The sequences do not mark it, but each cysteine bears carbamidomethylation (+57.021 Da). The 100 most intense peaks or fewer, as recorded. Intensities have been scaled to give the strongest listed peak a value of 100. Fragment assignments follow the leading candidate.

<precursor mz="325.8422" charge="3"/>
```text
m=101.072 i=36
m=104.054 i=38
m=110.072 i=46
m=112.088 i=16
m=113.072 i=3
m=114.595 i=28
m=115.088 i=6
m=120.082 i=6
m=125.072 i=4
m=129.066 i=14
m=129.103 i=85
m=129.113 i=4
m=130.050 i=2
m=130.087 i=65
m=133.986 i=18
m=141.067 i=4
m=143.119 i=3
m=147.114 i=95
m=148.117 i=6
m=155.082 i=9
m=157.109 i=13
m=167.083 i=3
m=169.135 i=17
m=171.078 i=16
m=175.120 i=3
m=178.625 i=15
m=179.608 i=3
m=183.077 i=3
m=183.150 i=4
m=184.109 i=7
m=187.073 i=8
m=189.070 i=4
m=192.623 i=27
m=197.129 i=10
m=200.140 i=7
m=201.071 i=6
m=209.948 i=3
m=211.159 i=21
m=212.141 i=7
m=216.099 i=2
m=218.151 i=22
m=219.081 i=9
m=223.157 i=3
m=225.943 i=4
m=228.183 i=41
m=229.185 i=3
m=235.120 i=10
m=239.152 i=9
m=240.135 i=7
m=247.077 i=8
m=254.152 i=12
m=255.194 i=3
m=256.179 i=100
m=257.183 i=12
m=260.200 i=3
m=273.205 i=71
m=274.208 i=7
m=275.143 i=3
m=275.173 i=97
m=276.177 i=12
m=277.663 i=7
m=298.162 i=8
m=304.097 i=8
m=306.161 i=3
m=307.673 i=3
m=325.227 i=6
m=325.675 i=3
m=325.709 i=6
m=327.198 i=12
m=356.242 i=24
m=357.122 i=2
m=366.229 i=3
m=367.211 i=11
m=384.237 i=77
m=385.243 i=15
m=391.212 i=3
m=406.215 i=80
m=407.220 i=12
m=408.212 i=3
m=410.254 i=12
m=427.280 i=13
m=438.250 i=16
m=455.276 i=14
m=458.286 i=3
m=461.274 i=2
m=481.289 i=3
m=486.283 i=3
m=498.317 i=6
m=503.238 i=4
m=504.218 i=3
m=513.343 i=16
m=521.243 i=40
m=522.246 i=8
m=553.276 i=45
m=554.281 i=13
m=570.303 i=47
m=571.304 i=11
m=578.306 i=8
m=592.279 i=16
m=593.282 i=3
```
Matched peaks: immonium Q 101.072, immonium M 104.054, immonium R-NH3 112.088, b2-NH3^2+ 120.082, int. GA 129.066, y1-H2O 129.103, a1 129.113, y1-NH3 130.087, y1 147.114, y1 13C 148.117, b3-NH3^2+ 184.109, int. AN[Deamidated] 187.073, int. MG 189.070, b3^2+ 192.623, y2-H2O 200.140, y2 218.151, int. N[Deamidated]M-CO 219.081, a2 228.183, a2 13C 229.185, b2-NH3 239.152, int. N[Deamidated]M 247.077, b2 256.179, b2 13C 257.183, y3 275.173, y3 13C 276.177, int. N[Deamidated]MG 304.097, a3 356.242, b3-H2O 366.229, b3-NH3 367.211, b3 384.237, b3 13C 385.243, y4 406.215, y4 13C 407.220, a4 427.280, b4-NH3 438.250, b4 455.276, y5-NH3 504.218, y5 521.243, y5 13C 522.246, b5-NH3 553.276, b5-NH3 13C 554.281, b5 570.303, b5 13C 571.304, y6 592.279, y6 13C 593.282
Proposed sequence: RVQAN[Deamidated]MGAK
Conf.: 99%
Formula: C39H70N14O13S | Monoisotopic mass: 974.4967 Da | Mass error: +8.2 ppm | Bond coverage: 7 of 8 | Protein: Methylmalonate-semialdehyde/malonate-semialdehyde dehydrogenase [acylating], mitochondrial (ALDH6A1, Q02252) | Location: 279-287 | Taxon: Homo sapiens | Neutral mass: 974.505 Da

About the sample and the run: Source species: Homo sapiens. The sample: method: Q Exactive, LC-MS/MS. Proteins were proteolysed with trypsin. Fragment ions were generated by HCD.